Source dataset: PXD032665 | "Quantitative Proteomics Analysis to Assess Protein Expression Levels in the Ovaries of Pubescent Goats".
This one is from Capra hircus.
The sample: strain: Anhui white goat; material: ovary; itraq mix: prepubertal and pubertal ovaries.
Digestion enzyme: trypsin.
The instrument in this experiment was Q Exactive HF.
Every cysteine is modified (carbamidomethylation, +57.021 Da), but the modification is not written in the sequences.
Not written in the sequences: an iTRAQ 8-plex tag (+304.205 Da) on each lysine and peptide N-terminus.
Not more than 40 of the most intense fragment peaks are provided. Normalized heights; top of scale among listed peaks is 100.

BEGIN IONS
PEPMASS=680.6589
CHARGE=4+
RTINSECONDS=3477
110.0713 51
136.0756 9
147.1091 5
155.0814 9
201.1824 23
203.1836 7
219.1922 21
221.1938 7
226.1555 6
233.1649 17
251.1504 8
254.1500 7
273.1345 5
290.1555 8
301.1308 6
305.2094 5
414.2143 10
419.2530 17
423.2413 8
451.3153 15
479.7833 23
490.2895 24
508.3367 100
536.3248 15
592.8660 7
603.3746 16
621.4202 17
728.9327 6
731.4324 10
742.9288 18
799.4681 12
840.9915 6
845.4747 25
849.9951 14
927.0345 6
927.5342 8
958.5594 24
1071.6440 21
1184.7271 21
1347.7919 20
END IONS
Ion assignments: 451.32 -> y1, 508.34 -> y2, 621.42 -> y3, 419.25 -> b1, 490.29 -> b2, 603.37 -> b3, 731.43 -> b4, 845.47 -> b5, 958.56 -> b6, 1071.64 -> b7, 1184.73 -> b8, 1347.79 -> b9, 742.93 -> b10^2, 799.47 -> b11^2, 850.00 -> b12^2, 927.03 -> b14^2, 840.99 -> b12-18^2, 155.08 -> int(PG), 251.15 -> int(HL), 254.15 -> int(PGV), 273.13 -> int(YH-28), 301.13 -> int(YH), 414.21 -> int(LYH), 110.07 -> immonium H, 136.08 -> immonium Y, 305.21 -> tag ion, 927.53 -> b14^2+i
Assignment: NALQNIILYHLTPGVFIGK (0.99)
Modifications: only the fixed ones | Elemental formula: C114[13C]14H207N31[15N]2O31 | Theoretical neutral mass: 2718.6046 Da | Precursor error: +0.7 ppm | Cleavages seen: 16 of 18 | Protein match: Periostin (POSTN, A0A452DWX4) | Protein's organism: Capra hircus | Residues whose order the peaks leave open: P13-G14, V15-F16